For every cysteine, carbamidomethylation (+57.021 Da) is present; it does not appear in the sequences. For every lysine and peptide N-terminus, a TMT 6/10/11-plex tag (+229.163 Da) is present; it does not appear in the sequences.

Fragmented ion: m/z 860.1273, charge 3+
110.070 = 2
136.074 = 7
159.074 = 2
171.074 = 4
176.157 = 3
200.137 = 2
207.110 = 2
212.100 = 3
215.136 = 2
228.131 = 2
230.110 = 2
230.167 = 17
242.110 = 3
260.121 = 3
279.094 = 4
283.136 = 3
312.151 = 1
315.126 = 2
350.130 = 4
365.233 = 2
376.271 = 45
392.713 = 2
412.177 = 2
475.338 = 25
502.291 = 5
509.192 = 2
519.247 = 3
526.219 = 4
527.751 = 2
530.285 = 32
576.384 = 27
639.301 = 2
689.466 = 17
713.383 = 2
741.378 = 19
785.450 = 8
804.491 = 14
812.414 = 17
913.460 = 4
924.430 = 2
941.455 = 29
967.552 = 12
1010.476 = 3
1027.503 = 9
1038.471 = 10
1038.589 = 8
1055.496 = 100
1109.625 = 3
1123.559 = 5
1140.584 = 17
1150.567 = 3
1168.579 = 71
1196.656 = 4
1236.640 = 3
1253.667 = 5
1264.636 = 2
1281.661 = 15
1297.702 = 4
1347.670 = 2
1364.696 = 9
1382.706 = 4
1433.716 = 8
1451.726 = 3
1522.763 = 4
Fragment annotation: 376.27: y1+, 475.34: y2+, 576.38: y3+, 689.47: y4+, 804.49: y5+, 967.55: y6+, 1038.59: y7+, 1109.63: y8+, 1196.66: y9+, 1297.70: y10+, 530.29: b2+, 741.38: b4+, 812.41: b5+, 941.46: b6+, 1055.50: b7+, 1168.58: b8+, 1281.66: b9+, 1382.71: b10+, 924.43: b6-NH3+, 1038.47: b7-NH3+, 519.25: b7-H2O++, 1150.57: b8-H2O+, 1264.64: b9-NH3+, 1364.70: b10-H2O+, 1451.73: b11-H2O+, 1522.76: b12-H2O+, 365.23: a1+, 502.29: a2+, 713.38: a4+, 913.46: a6+, 1027.50: a7+, 1140.58: a8+, 1253.67: a9+, 159.07: int SA, 200.14: int NL-CO, 212.10: int PN, 215.14: int LT, 228.13: int NL, 230.11: int SAA, 242.11: int TSA-H2O, 260.12: int TSA, 279.09: int YD, 283.14: int PNA, 315.13: int NAE, 350.13: int AYD, 412.18: int PNAE, 526.22: int PNAEN, 639.30: int PNAENL, 110.07: H immonium, 136.07: Y immonium, 230.17: whole tag
What it could be: {"YHPNAENLLTSAAYDLTVK": 0.99}
Precursor error: -9.4 ppm
Explained intensity: 93%
Cleavages seen: 16 of 18
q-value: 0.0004
Organism: Nematostella vectensis
Neutral mass: 2577.360 Da
Order not fixed by the main ion series: Y1-H2, P3-N4

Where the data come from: The material is from Nematostella vectensis. The sample: material: decellularized mesoglea (extracellular matrix). Digestion: trypsin. Instrument | Q Exactive.